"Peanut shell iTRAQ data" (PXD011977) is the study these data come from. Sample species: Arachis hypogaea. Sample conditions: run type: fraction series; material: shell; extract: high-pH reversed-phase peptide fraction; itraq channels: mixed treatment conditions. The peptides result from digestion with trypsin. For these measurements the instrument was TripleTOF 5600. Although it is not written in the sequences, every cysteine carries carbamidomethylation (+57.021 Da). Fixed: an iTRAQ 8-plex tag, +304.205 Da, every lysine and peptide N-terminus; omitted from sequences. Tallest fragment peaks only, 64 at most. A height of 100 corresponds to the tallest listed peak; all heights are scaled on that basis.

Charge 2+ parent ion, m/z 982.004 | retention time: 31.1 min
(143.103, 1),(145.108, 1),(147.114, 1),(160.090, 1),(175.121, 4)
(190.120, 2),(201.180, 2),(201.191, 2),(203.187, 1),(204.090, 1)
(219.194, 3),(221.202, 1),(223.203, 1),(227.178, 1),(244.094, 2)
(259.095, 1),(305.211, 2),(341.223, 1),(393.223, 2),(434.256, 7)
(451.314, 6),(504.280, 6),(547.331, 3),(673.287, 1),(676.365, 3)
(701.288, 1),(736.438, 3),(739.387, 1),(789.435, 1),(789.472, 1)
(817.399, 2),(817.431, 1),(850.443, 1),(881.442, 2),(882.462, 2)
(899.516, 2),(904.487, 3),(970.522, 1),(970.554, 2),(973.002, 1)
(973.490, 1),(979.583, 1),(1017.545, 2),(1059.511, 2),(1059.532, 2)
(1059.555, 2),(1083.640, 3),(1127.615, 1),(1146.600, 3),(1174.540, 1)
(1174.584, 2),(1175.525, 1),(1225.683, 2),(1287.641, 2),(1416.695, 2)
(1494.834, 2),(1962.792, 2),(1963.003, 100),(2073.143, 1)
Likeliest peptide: EIEIDIEPTDTIDR - 99%
Elemental formula: C77[13C]7H139N20[15N]O32; Calculated monoisotopic mass: 1962.0100 Da; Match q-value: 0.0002; Observed mass: 1961.993 Da; Residues whose order the peaks leave open: I6-E7, P8-D10, T11-D13
Peaks accounted for:
(143.103, 1) [n/a],(145.108, 1) [n/a],(147.114, 1) [n/a],(160.090, 1) [n/a],(175.121, 4) [y1]
(190.120, 2) [n/a],(201.180, 2) [n/a],(201.191, 2) [n/a],(203.187, 1) [n/a],(204.090, 1) [n/a]
(219.194, 3) [n/a],(221.202, 1) [n/a],(223.203, 1) [n/a],(227.178, 1) [n/a],(244.094, 2) [n/a]
(259.095, 1) [n/a],(305.211, 2) [intact tag],(341.223, 1) [n/a],(393.223, 2) [n/a],(434.256, 7) [b1]
(451.314, 6) [n/a],(504.280, 6) [y4],(547.331, 3) [b2],(673.287, 1) [n/a],(676.365, 3) [n/a]
(701.288, 1) [n/a],(736.438, 3) [n/a],(739.387, 1) [n/a],(789.435, 1) [n/a],(789.472, 1) [b4]
(817.399, 2) [y7],(817.431, 1) [n/a],(850.443, 1) [n/a],(881.442, 2) [n/a],(882.462, 2) [n/a]
(899.516, 2) [n/a],(904.487, 3) [b5],(970.522, 1) [n/a],(970.554, 2) [n/a],(973.002, 1) [parent-H2O 2+]
(973.490, 1) [parent-NH3 2+],(979.583, 1) [n/a],(1017.545, 2) [n/a],(1059.511, 2) [n/a],(1059.532, 2) [y9]
(1059.555, 2) [n/a],(1083.640, 3) [n/a],(1127.615, 1) [n/a],(1146.600, 3) [b7],(1174.540, 1) [y10]
(1174.584, 2) [n/a],(1175.525, 1) [n/a],(1225.683, 2) [b8-H2O],(1287.641, 2) [y11],(1416.695, 2) [y12]
(1494.834, 2) [n/a],(1962.792, 2) [n/a],(1963.003, 100) [n/a],(2073.143, 1) [n/a]